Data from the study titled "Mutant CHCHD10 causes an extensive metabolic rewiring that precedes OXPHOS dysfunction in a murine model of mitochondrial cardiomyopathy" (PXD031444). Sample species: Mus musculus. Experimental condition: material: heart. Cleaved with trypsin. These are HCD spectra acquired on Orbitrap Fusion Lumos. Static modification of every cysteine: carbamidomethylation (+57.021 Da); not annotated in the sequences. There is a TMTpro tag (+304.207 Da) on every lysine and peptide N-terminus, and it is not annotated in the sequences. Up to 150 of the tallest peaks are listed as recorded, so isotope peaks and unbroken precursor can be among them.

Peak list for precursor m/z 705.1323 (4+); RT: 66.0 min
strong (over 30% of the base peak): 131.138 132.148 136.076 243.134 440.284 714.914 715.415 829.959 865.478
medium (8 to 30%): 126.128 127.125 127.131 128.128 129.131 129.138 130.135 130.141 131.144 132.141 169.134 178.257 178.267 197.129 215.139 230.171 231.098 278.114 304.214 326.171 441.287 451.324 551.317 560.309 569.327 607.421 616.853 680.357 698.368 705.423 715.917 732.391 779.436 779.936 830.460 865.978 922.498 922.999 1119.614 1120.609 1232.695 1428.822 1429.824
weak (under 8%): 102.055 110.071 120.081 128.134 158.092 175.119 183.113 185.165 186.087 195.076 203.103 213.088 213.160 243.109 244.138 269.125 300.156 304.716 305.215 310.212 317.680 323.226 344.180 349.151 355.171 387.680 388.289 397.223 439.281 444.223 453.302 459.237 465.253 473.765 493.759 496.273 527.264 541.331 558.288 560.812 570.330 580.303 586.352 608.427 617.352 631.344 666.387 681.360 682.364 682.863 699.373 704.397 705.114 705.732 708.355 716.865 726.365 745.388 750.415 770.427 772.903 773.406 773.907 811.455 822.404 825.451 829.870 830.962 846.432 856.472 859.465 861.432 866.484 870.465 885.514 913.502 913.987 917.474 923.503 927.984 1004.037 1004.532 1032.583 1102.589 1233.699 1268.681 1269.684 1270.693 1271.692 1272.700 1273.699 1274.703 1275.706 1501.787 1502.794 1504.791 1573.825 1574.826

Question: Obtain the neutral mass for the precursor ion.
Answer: 2816.500 Da, calculated as (m/z − 1.00728) × 4.

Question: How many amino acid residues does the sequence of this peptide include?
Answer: 18 residues.

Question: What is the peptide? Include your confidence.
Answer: LETYYNATEPVISFYDKR
Estimated probability: 99%

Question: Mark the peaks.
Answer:
- 102.055: imm. E
- 120.081: imm. F
- 126.128: reporter
- 127.125: reporter
- 127.131: reporter
- 128.128: reporter
- 128.134: reporter
- 129.131: reporter
- 129.138: reporter
- 130.135: reporter
- 130.141: reporter
- 131.138: reporter
- 131.144: reporter
- 132.141: reporter
- 132.148: reporter
- 136.076: imm. Y
- 158.092: y1-NH3
- 169.134: int PV-CO
- 175.119: y1
- 185.165: int VI-CO
- 186.087: int NA
- 197.129: int PV
- 203.103: int ET-CO
- 213.088: int ET-H2O
- 213.160: int VI
- 231.098: int ET
- 278.114: int YN
- 304.214: y2++
- 304.716: y2++ isotope
- 305.215: whole tag
- 310.212: int PVI
- 326.171: int EPV
- 349.151: int YNA
- 560.309: y6++
- 560.812: y6++ isotope
- 607.421: y2
- 608.427: y2 isotope
- 616.853: y7++
- 617.352: y7++ isotope
- 666.387: y8++
- 714.914: y9++
- 715.415: y9++ isotope
- 715.917: y9++ 2nd isotope
- 770.427: y10-H2O++
- 779.436: y10++
- 779.936: y10++ isotope
- 811.455: b4
- 829.959: y11++
- 830.460: y11++ isotope
- 830.962: y11++ 2nd isotope
- 856.472: y12-H2O++
- 865.478: y12++
- 865.978: y12++ isotope
- 866.484: y12++ 2nd isotope
- 885.514: y4
- 913.502: y13-H2O++
- 913.987: y13-NH3++
- 922.498: y13++
- 922.999: y13++ isotope
- 923.503: y13++ 2nd isotope
- 1004.037: y14++
- 1004.532: y14++ isotope
- 1032.583: y5
- 1102.589: y6-NH3
- 1119.614: y6
- 1120.609: y6 isotope
- 1232.695: y7
- 1233.699: y7 isotope
- 1428.822: y9
- 1429.824: y9 isotope